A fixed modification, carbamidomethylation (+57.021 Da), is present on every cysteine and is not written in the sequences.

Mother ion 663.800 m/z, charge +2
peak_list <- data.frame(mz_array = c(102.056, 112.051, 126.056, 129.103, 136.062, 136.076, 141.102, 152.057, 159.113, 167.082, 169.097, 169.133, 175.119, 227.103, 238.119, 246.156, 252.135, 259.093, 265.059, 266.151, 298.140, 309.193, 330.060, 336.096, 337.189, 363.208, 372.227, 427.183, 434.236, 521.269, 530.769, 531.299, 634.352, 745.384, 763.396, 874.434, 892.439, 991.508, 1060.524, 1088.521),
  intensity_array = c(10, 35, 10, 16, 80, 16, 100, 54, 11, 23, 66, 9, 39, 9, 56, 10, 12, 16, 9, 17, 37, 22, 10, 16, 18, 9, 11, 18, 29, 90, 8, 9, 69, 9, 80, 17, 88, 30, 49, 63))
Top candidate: APS[Phospho]VEELSSTAR
Estimated confidence: near certain, 99%
Share of listed intensity explained: 63% | Cleavages seen: 9 of 11 | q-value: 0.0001 | Protein: Uncharacterized protein (NCU16776, V5IM14) | Neutral mass: 1325.585 Da | Order not fixed by the main ion series: A1-P2, S9-T10
Labelled peaks: a(2) 141.102, y(5) 521.269, y(8) 892.439, y(7) 763.396, y(6) 634.352, b(2) 169.097, b(3)-H3PO4 238.119, y(10)-H3PO4 1060.524, y(1) 175.119, y(9) 991.508, y(4) 434.236, b(4)-H3PO4 337.189, y(8)-H2O 874.434, int EE 259.093, b(3) 336.096, Imm-E 102.056, y(2) 246.156, y(7)-H2O 745.384, int PS[Phospho] 265.059, y(10)-H3PO4^2+ 530.769

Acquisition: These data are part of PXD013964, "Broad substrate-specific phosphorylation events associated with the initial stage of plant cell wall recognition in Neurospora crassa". Material from Neurospora crassa was analysed. Sample details: strain: FGSC 2489; genotype: wild type; medium: Vogel's salts, pre-grown on 2% sucrose; treatment: cellobiose; dose: 0.5%; time: 2 minute; extract: IMAC phosphopeptide enrichment. The enzyme used for digestion was trypsin. These spectra were measured on Q Exactive.